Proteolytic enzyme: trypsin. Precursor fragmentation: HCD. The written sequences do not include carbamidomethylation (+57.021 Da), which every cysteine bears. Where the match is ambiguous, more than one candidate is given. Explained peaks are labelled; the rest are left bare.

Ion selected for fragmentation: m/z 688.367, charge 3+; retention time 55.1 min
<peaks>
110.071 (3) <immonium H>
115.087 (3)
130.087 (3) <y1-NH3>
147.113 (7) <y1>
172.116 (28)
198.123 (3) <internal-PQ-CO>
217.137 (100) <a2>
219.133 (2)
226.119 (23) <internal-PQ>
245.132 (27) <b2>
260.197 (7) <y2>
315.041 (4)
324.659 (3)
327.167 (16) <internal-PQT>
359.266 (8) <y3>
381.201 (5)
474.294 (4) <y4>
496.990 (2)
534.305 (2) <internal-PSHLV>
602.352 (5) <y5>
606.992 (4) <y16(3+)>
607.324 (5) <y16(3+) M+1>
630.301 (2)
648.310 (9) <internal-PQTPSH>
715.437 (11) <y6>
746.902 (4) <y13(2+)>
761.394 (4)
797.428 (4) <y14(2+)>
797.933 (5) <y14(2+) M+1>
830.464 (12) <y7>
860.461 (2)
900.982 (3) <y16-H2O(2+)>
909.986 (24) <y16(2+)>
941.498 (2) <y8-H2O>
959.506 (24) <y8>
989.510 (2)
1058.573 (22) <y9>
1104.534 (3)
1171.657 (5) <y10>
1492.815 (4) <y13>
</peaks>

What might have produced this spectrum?
MLPQTPSHLVEDLQDVIK, almost certain